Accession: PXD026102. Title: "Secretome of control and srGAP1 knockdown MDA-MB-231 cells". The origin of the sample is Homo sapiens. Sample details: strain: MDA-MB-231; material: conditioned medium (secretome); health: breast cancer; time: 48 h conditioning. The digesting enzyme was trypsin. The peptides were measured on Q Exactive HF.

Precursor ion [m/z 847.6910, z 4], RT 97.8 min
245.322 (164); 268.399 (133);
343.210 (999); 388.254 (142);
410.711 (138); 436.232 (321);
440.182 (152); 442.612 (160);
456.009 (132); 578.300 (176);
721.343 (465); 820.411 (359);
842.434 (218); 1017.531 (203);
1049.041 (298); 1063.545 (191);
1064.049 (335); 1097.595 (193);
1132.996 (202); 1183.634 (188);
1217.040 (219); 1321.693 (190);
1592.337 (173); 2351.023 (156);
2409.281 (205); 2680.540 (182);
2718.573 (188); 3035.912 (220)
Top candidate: (cam)-HLQPGMVLTVEPGIYFIDHLLDEALADPAR, probability 35%; or H(cam)LQPGMVLTVEPGIYFIDHLLDEALADPAR, probability 5%; or other, probability 60%
Positional isomers that this scan does not fully resolve.
Measured neutral mass: 3386.735 Da
Marked peaks for the leading candidate: 343.210 [y3+], 842.434 [y8+], 1183.634 [y11+], 1063.545 [y19++], 436.232 [b3+], 721.343 [b6+], 820.411 [b7+], 410.711 [b7++], 1017.531 [b9-NH3+], 578.300 [int PGIYF], 1064.049 [y19++ M+1]